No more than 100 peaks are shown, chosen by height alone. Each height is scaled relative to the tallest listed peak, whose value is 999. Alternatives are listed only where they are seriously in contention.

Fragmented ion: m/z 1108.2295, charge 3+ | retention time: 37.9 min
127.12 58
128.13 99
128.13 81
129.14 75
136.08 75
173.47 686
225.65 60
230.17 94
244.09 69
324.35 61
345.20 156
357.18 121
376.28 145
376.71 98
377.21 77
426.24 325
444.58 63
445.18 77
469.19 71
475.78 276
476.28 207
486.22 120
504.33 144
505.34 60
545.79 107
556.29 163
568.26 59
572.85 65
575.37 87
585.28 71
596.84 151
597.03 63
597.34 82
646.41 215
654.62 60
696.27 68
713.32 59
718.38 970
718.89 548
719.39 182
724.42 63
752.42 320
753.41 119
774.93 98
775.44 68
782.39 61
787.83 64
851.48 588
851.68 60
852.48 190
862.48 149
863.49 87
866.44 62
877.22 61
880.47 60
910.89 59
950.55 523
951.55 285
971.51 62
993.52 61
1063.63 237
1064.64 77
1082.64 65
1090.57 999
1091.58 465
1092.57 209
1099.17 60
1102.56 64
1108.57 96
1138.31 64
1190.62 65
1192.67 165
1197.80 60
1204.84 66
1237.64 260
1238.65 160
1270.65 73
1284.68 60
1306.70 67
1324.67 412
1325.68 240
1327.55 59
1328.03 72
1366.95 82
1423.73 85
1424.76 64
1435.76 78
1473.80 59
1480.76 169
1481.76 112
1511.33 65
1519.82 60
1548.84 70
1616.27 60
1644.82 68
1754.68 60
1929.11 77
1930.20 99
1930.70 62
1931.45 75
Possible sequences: {"[TMT6plex]-DPNPVVVLENELMYGVSFPMSEAAQK[TMT6plex]": "90%"}
Modifications: a TMT 6/10/11-plex tag on the N-terminus and a TMT 6/10/11-plex tag on K26
Chemical formula: C143[13C]8H238N32[15N]2O45S2
Monoisotopic mass: 3321.7031 Da
Precursor mass error: -11.0 ppm
Explained intensity: 55%
Cleavages seen: 20 of 25
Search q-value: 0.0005
Protein: Pyruvate dehydrogenase E1 component subunit beta, mitochondrial (CTHT_0006350, G0RYE0)
Measured neutral mass: 3321.667 Da
Peak identities: 376.28 is y_1, 504.33 is y_2, 575.37 is y_3, 646.41 is y_4, 862.48 is y_6, 993.52 is y_7, 1090.57 is y_8, 545.79 is y_8^2, 1237.64 is y_9, 1324.67 is y_10, 1423.73 is y_11, 1480.76 is y_12, 345.20 is b_1, 556.29 is b_3, 752.42 is b_5, 851.48 is b_6, 950.55 is b_7, 1063.63 is b_8, 1192.67 is b_9, 1435.76 is b_11, 1548.84 is b_12, 724.42 is a_5, 1102.56 is precursor-NH3^3, 244.09 is internal-EN, 357.18 is internal-LEN, 486.22 is internal-LENE, 136.08 is Y immonium, 230.17 is intact tag, 127.12 is tag reporter, 128.13 is tag reporter, 128.13 is tag reporter, 129.14 is tag reporter, 505.34 is y_2 isotope, 753.41 is b_5 isotope, 852.48 is b_6 isotope, 863.49 is y_6 isotope, 951.55 is b_7 isotope, 1064.64 is b_8 isotope, 1091.58 is y_8 isotope, 1092.57 is y_8 2nd isotope, 1238.65 is y_9 isotope, 1325.68 is y_10 isotope, 1481.76 is y_12 isotope

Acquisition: Sampled organism(s): Thermochaetoides thermophila. Sample details: strain: CGMCC 3.17990; material: mycelium; medium: CCM medium; time: 3 days growth; temperature: 30, 50 and 55 °C mixed in one TMT set; fraction: 2. Digested with trypsin. Which instrument and fragmentation? Q Exactive Plus and HCD.